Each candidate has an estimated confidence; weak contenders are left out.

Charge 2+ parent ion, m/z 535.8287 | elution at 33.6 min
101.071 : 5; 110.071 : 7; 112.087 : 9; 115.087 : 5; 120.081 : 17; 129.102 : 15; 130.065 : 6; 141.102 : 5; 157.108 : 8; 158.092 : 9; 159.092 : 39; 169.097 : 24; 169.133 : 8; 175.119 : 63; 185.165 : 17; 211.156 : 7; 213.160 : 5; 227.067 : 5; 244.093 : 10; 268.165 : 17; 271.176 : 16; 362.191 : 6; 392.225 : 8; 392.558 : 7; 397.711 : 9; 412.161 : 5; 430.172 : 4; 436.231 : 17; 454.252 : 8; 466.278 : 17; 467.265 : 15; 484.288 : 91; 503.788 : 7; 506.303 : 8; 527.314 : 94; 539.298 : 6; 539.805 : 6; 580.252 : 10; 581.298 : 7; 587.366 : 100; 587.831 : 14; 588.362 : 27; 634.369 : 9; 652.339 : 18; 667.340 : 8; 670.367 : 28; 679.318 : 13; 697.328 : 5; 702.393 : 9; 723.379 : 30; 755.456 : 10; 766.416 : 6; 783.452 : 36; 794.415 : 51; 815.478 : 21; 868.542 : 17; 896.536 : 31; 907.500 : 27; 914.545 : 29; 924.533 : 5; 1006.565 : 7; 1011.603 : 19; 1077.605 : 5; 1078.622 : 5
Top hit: RVLDWILR, probability 99%
Modified residues: none
Molecular formula: C50H83N15O11
Theoretical neutral mass: 1069.6396 Da
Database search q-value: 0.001
Protein's organism: Akkermansia muciniphila
Fragment assignments: y1 = 175.119, y4 = 587.366, y5 = 702.393, y6 = 815.478, y7 = 914.545, b4 = 484.288, b5 = 670.367, b6 = 783.452, b6²⁺ = 392.225, b7 = 896.536, y1-H2O = 157.108, y1-NH3 = 158.092, y2-NH3 = 271.176, b4-H2O = 466.278, b4-NH3 = 467.265, a6 = 755.456, a7 = 868.542, p-NH3²⁺ = 527.314, internal VL-CO = 185.165, internal VL = 213.160, imm. R-NH3 = 112.087, imm. W = 159.092

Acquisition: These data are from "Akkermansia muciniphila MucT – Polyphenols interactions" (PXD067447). The sample derives from Akkermansia muciniphila ATCC BAA-835. The sample: strain: MucT (ATCC BAA-835); material: cells; medium: basal medium; treatment: vehicle control; time: 12 h. Protein cleavage by trypsin. Tandem mass spectra were obtained on Orbitrap Exploris 480 by means of HCD fragmentation.